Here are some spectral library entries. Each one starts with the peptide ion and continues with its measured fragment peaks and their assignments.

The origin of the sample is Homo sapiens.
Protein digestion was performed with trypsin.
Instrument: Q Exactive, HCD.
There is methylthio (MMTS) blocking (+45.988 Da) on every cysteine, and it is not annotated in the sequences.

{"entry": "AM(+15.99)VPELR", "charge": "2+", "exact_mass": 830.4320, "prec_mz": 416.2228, "masses": [70.066,71.086,72.081,74.061,84.045,84.081,86.060,86.097,93.037,99.044,101.060,102.055,104.071,110.071,111.117,120.081,127.087,129.052,129.102,130.086,136.075,138.055,147.065,147.112,149.023,155.081,175.119,184.096,201.123,202.053,215.139,219.079,288.202,300.143,301.140,304.990,309.203,399.121,514.297,613.361], "heights": [44,17,38,11,14,40,14,100,8,21,8,12,16,11,9,25,8,87,40,11,8,65,20,15,9,18,20,31,11,32,8,53,28,18,20,20,29,20,42,20], "ann": ["imm(P)","","imm(V)","","imm(E-H2O)","","","imm(L/I)","","","","imm(E)","","","","","","","","","","","","","","b2-CH4SO","y1","","","","","b2","y2","","","","","","y4","y5"]}
Confidence: 0.98

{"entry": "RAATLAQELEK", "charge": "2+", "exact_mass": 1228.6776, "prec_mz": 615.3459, "masses": [86.097,91.058,101.071,102.055,110.071,129.102,130.086,136.076,147.112,175.119,185.165,200.138,226.155,228.134,240.133,243.134,244.166,258.109,258.144,276.155,292.677,356.709,357.066,359.066,389.240,421.230,513.313,516.795,518.289,584.353,606.835,706.346,712.408,813.458,841.450,926.535,936.423,954.533,1055.581,1083.581], "heights": [100,10,16,38,24,63,34,18,63,16,18,27,10,9,15,11,10,12,40,28,21,11,15,11,13,11,32,9,10,36,13,13,38,22,90,14,13,23,17,30], "ann": ["imm(L/I)","","imm(Q)","imm(E)","","y1-H2O","y1-NH3","","y1","","","","","","","internal EL","","internal QE","y2-H2O","y2","b6^2","b7^2","","","y3","b8^2","b5","","y4","b6","parent-NH3^2","","b7","a8","b8","a9","","b9","y10-H2O","b10"]}
Confidence: 0.99

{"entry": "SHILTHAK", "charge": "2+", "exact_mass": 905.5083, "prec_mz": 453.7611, "masses": [70.066,84.082,85.029,86.097,98.985,101.072,110.072,127.040,129.103,130.086,147.113,149.024,166.062,173.056,175.120,197.103,200.139,208.072,210.950,218.151,225.098,226.155,268.129,338.181,355.210,360.914,369.125,378.924,456.256,481.261,542.634,542.967,566.312,566.648,569.342,682.423,712.873,745.391,746.384,780.419], "heights": [52,100,19,6,15,10,42,6,69,10,13,30,6,14,11,13,7,11,7,7,62,8,6,11,6,6,9,20,6,7,11,9,12,6,9,9,7,17,7,6], "ann": ["","imm(K-NH3)","","imm(L/I)","","","imm(H)","","y1-H2O","y1-NH3","y1","","","","","a2","y2-H2O","","","y2","b2","","","b3","y3","","","","y4","","","","","","y5","y6","","","",""]}
Confidence: 0.99

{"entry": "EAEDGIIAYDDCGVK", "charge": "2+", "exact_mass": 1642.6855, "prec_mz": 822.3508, "masses": [129.053,129.102,136.076,147.113,155.081,173.092,183.076,201.087,227.066,240.132,241.155,245.077,284.087,286.140,301.142,302.098,303.202,312.117,321.129,322.053,351.166,369.177,394.125,397.171,398.189,415.182,427.145,452.200,484.167,551.245,567.225,569.250,587.268,597.253,682.251,845.318,847.313,916.349,1029.436,1199.536], "heights": [24,11,9,12,12,29,30,25,12,8,7,8,28,23,9,39,12,23,20,9,10,10,9,6,7,8,12,47,30,7,24,9,8,8,26,38,8,86,100,8], "ann": ["","y1-H2O","imm(Y)","y1","","a2","b2-H2O","b2","internal ED-H2O","","","internal ED","internal EDG-H2O","internal DGI","","internal EDG","y3","b3-H2O","","internal DCG","","","internal YDD","","","internal EDGI","b4-H2O","y4","b5-H2O","","y5","","","b6-H2O","y6","y7","","y8","y9","y11"]}
Confidence: 0.99

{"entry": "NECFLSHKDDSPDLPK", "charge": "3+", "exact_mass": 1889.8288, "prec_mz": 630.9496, "masses": [130.086,147.113,157.061,175.119,181.061,185.056,185.165,199.071,213.086,215.139,216.098,217.098,225.098,226.082,226.155,244.093,244.165,269.077,297.072,357.249,393.090,447.231,548.280,569.329,576.289,619.309,619.807,622.370,656.363,672.826,676.346,749.885,753.356,771.365,824.376,886.411,890.417,995.441,1014.508,1015.524], "heights": [10,23,9,13,10,8,16,18,10,19,38,10,13,14,23,25,100,11,9,19,8,8,10,11,12,8,15,8,14,11,12,11,8,12,11,25,10,9,21,9], "ann": ["y1-NH3","y1","","","","","","","internal PD","","a2","a2 13C","internal SH","b2-H2O","y2-H2O","b2","y2","internal CF-CO","internal CF","y3","b3","","","y5","y10^2","","y11^2","","y6","","y12^2","y13^2","","","y14^2","y8","","","y9",""]}
Confidence: 0.99